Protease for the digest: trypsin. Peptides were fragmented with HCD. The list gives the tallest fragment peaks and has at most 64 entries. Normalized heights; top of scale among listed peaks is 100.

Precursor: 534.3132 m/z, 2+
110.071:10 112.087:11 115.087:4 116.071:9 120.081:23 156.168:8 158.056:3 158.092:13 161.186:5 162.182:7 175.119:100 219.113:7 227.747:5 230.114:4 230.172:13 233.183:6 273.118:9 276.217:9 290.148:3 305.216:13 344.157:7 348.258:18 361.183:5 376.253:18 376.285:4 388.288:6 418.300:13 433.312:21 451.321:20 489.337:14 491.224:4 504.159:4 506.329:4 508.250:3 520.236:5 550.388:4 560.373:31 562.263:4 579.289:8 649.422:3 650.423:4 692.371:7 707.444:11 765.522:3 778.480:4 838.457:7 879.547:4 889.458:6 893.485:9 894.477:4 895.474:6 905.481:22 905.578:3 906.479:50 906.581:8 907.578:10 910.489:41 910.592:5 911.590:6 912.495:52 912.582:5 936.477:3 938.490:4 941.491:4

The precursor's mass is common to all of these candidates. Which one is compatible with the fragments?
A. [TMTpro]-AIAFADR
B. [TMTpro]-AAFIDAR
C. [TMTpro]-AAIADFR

It's A: [TMTpro]-AIAFADR.

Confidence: 0.99
Peak identities:
* 112.087 = imm R-NH3
* 120.081 = imm F
* 158.092 = y1-NH3
* 175.119 = y1
* 273.118 = y2-NH3
* 290.148 = y2
* 305.216 = intact tag
* 344.157 = y3-NH3
* 348.258 = a1
* 361.183 = y3
* 376.253 = b1
* 489.337 = b2
* 491.224 = y4-NH3
* 508.250 = y4
* 560.373 = b3
* 562.263 = y5-NH3
* 579.289 = y5
* 692.371 = y6
* 707.444 = b4
* 778.480 = b5